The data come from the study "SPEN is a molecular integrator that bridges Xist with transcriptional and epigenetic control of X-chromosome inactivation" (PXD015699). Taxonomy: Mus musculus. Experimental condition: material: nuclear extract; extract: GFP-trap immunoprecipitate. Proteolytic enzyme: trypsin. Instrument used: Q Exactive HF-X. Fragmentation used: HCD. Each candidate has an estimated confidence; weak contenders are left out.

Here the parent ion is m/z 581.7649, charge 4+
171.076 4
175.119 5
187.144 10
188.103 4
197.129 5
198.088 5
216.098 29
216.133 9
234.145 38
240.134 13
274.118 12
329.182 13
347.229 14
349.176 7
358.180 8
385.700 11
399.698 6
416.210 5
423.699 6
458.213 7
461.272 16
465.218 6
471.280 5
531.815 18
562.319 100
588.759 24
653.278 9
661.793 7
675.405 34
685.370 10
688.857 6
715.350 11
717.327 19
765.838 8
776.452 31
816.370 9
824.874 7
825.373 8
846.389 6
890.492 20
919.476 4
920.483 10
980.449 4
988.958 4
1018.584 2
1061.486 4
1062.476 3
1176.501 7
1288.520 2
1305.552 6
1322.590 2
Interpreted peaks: 234.15 y2, 349.18 y3, 825.37 y7, 1176.50 b11, 588.76 b11²⁺, 1305.55 b12, 653.28 b12²⁺, 216.13 y2-H2O, 1288.52 b12-NH3
Interpretation: IDGKCCKVCPEEPPSQNFDSK
Confidence in the match: probable
Runners-up: nothing close
PTMs: none
Chemical formula: C97H154N26O34S3
Calculated monoisotopic mass: 2323.0283 Da
Explained intensity: 18%
Cleavages seen: 5 of 20
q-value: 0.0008
From protein: Chordin-like protein 1 (Chrdl1, Q920C1)
Location: 309-329
Order taken from the database: I1-E11, S15-F18, S20-K21